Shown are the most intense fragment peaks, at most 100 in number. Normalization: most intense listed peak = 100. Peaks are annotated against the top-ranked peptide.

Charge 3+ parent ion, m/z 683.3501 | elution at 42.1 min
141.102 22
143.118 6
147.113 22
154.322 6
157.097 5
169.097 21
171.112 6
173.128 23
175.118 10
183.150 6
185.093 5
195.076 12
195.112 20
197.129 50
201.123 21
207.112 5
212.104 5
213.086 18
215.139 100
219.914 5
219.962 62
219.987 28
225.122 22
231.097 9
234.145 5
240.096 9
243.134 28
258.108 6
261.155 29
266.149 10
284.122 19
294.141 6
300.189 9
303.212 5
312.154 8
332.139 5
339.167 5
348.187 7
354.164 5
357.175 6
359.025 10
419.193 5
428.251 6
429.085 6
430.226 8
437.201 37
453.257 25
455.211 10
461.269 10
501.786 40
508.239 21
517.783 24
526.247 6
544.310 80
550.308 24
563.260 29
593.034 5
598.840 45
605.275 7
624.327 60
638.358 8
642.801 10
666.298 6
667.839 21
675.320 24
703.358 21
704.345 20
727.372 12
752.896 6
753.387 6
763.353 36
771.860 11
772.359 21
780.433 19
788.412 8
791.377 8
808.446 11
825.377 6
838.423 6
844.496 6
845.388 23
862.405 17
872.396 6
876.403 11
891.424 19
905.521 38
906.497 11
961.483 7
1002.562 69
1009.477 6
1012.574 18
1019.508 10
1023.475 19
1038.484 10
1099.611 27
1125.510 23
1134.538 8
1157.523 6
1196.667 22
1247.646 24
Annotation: {"y1 +K": 147.113, "y2 +N": 261.155, "y5 +PSV": 544.310, "y7 +HV": 780.433, "y11": 1247.646, "y11²⁺": 624.327, "y12²⁺ +S": 667.839, "y13²⁺ +A": 703.358, "y14²⁺ +V": 752.896, "y15²⁺ +A": 788.412, "b2 +EI": 243.134, "y4-NH3": 430.226, "b2-H2O": 225.122, "b3-H2O": 354.164, "b4-H2O": 455.211, "b5-H2O": 526.247, "a2": 215.139, "internal PNQQH": 605.275, "internal PNQQHV": 704.345}
Ranking:
1. EIETAVASPNQQHVPSVNK, probability 99%
Explained intensity: 28% | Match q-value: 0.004 | Neutral mass: 2047.028 Da

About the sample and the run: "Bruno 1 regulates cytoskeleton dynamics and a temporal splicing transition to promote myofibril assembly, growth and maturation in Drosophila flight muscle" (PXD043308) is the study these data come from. Sample source (organism): Drosophila melanogaster. Sample details: material: flight muscle. The digesting enzyme was trypsin. Mass spectrometer Q Exactive HF, fragmentation HCD.